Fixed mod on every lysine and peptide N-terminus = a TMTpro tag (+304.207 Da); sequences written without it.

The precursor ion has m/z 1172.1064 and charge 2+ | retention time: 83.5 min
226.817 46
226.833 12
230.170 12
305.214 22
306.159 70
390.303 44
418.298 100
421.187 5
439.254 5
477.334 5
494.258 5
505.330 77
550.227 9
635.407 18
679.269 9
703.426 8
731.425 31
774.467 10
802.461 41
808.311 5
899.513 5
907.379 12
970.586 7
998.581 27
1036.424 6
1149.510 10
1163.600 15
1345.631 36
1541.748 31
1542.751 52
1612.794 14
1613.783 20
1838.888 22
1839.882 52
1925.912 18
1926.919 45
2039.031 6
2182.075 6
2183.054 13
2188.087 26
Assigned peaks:
* 305.21 = intact tag
* 306.16 = y2
* 390.30 = a1
* 418.30 = b1
* 421.19 = y3
* 439.25 = internal PVLE
* 477.33 = a2
* 494.26 = internal PEAPV
* 505.33 = b2
* 550.23 = y4
* 679.27 = y5
* 703.43 = a4
* 731.43 = b4
* 774.47 = a5
* 802.46 = b5
* 808.31 = y6
* 899.51 = b6
* 907.38 = y7
* 970.59 = a7
* 998.58 = b7
* 1036.42 = y8
* 1149.51 = y9
* 1163.60 = precursor-NH3 2+
* 1345.63 = y11
* 1541.75 = y13
* 1542.75 = y13 M+1
* 1612.79 = y14
* 1838.89 = y16
* 1925.91 = y17
Proposed sequence: ISPEAPVPVLEVEEEDMR [99%]
Modified residues: only the fixed ones
Formula: C96[13C]7H168N22[15N]2O35S
Mass error: -0.8 ppm
Share of listed intensity explained: 73%
Bonds covered: 14 of 17
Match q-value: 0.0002
Source protein: ADP-heptose synthase (rfaE, Q6MPW9)
Organism: Bdellovibrio bacteriovorus
Observed mass: 2342.198 Da

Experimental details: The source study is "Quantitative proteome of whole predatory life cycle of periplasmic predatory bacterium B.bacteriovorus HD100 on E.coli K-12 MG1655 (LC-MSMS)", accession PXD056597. Species of origin: Bdellovibrio bacteriovorus HD100. Recorded for this sample: strain: HD100 and K-12 MG1655; material: cell pellet; genotype: wild type; medium: Ca/HEPES buffer. The proteins were cleaved with trypsin. The mass spectrometer was Orbitrap Fusion Lumos.